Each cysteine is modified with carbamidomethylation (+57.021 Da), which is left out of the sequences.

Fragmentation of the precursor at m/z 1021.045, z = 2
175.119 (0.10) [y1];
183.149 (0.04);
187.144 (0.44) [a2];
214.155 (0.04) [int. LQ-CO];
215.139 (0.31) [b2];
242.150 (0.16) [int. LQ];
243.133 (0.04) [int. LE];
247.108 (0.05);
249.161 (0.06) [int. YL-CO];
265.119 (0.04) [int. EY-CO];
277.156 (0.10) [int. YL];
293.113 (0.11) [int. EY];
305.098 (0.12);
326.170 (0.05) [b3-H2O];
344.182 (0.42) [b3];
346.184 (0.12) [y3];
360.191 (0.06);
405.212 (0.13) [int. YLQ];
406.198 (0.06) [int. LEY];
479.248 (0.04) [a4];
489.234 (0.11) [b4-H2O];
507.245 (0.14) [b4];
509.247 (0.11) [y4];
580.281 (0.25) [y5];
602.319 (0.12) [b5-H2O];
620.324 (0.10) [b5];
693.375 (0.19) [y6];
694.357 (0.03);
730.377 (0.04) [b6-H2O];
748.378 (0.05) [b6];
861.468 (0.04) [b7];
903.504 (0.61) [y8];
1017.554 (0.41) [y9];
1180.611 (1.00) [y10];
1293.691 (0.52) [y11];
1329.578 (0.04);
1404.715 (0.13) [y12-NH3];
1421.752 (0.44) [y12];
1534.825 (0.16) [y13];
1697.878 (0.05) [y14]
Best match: TLEYLQIYNPILAYGNR (near certain, 99%)
Elemental formula: C95H145N23O27; Explained intensity: 95%; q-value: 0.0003; From protein: Methylenetetrahydrofolate dehydrogenase [NAD(+)] (SMACR_00239, A0A8S9A912); Residues: 208-224; Neutral mass: 2040.075 Da; Order taken from the database: T1-L2, P10-I11, G15-N16

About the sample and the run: The biological material was derived from Sordaria macrospora. Experimental condition: genotype: wild type; medium: SWG medium. The digesting enzyme was trypsin. Instrument and fragmentation method: Q Exactive HF, HCD.